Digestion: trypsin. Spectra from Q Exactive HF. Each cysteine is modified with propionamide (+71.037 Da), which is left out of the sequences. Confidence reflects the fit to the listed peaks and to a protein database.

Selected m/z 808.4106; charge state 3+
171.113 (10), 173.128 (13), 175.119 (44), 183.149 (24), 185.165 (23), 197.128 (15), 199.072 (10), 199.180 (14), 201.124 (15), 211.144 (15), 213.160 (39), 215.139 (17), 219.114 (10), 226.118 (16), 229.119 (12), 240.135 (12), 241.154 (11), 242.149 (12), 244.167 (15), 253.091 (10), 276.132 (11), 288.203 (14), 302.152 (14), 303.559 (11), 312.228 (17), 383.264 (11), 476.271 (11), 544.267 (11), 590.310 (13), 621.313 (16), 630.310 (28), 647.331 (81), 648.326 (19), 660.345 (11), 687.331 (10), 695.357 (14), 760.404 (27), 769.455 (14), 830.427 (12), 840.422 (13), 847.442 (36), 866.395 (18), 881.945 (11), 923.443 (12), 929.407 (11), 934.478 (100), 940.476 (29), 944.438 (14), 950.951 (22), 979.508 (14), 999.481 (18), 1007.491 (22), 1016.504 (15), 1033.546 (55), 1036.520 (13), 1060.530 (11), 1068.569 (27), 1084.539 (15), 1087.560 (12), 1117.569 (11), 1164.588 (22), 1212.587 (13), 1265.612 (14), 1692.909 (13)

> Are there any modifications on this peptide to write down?
None to report.

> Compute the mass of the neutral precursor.
Computed: 2422.210 Da. Method: (m/z − 1.00728) × 3.

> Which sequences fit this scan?
- GSEKPLEQAFATMVSSLGNGMIR | confident

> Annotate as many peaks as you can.
internal-LG at 171.113; internal-SL-CO at 173.128; y(1) at 175.119; internal-PL-CO at 183.149; internal-SL at 201.124; internal-PL at 211.144; internal-AF at 219.114; y(2) at 288.203; internal-GMI at 302.152; y(4) at 476.271; b(10)^2+ at 544.267; y(5) at 590.310; b(12)-H2O^2+ at 621.313; b(12)^2+ at 630.310; y(6) at 647.331; b(13)-NH3^2+ at 687.331; y(7) at 760.404; y(8)-NH3 at 830.427; y(8) at 847.442; b(9)-NH3 at 923.443; y(9) at 934.478; b(9) at 940.476; y(10)-NH3 at 1016.504; y(10) at 1033.546; b(10) at 1087.560; y(11) at 1164.588; y(12) at 1265.612

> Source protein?
Phosphatidylinositol-3-phosphatase SAC1 (SACM1L, A6QL88), residues 312 to 334.

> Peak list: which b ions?
b9, b10 and b12.

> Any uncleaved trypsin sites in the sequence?
Missed sites: 0.